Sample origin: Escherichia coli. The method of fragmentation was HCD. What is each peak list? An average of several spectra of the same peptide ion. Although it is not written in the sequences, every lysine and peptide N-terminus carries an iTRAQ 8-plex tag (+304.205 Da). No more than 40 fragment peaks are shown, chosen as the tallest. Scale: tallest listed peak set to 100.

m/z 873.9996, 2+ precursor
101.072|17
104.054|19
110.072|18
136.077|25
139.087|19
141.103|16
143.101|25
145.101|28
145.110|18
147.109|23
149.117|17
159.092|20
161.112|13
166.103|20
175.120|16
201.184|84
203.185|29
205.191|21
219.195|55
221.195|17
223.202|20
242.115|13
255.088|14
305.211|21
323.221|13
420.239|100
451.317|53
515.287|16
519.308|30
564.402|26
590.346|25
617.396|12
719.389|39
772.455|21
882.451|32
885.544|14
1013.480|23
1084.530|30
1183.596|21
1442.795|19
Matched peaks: [(451.317, "y1"), (564.402, "y2"), (420.239, "b1"), (519.308, "b2"), (590.346, "b3"), (719.389, "b4"), (882.451, "b5"), (1084.530, "b7"), (1183.596, "b8"), (104.054, "imm. M"), (136.077, "imm. Y"), (305.211, "whole tag")]
Putative IDs: {"DVAEYMAVLK": "confident"}
Formula: C65[13C]14H131N17[15N]2O22S
Monoisotopic mass: 1745.9847 Da
Matched intensity: 40%
Cleavages seen: 8 of 9
Protein: Uncharacterized metal-dependent hydrolase YcfH (ycfH, P0AFQ7)
Protein positions: 226-235
Organism: Escherichia coli
Residues the ladder does not order: M6-A7